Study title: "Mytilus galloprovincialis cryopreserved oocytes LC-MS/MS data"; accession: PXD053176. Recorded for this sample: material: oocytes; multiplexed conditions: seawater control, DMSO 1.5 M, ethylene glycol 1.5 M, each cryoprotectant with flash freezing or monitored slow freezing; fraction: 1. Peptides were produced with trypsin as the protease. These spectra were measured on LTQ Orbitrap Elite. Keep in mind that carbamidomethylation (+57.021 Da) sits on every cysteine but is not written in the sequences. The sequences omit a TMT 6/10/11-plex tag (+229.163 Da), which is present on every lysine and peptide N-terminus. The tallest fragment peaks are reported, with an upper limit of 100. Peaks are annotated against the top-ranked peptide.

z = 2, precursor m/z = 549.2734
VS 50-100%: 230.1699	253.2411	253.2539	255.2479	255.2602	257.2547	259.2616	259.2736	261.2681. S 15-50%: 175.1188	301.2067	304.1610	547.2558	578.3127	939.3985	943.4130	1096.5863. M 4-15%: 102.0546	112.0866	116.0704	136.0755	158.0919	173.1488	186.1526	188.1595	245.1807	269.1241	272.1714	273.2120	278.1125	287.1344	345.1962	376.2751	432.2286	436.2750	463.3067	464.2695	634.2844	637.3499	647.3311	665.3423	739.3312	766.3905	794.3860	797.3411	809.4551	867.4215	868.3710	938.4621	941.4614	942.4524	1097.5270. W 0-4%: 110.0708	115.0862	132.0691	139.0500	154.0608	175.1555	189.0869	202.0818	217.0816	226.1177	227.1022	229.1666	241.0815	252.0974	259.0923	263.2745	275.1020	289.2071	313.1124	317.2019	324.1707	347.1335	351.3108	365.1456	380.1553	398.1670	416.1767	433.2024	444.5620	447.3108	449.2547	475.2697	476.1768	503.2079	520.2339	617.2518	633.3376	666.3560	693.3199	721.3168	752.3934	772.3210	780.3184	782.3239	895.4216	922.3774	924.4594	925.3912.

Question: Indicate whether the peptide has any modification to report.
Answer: No, there is none to report.

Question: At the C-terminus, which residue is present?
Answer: Arginine [R].

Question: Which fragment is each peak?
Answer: y1 = 175.1188, y2 = 304.1610, y3 = 433.2024, y4 = 520.2339, y6 = 797.3411, b1 = 301.2067, b2 = 464.2695, b3 = 578.3127, b4 = 665.3423, b5 = 794.3860, y1-NH3 = 158.0919, y2-NH3 = 287.1344, y3-NH3 = 416.1767, y4-NH3 = 503.2079, y5-NH3 = 617.2518, y6-NH3 = 780.3184, b4-H2O = 647.3311, a1 = 273.2120, a2 = 436.2750, a4 = 637.3499, a5 = 766.3905, immonium E = 102.0546, immonium R-NH3 = 112.0866, immonium Y = 136.0755, whole tag = 230.1699

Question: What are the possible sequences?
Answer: {"AYNSEER": 0.99}

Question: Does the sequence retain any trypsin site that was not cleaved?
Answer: Missed cleavages: none.

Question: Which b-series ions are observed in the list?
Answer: b1, b2, b3, b4 and b5.

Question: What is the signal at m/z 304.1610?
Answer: The peak at m/z 304.1610 is the ion y2, which here means the last 2 residues (ER), charge 1+.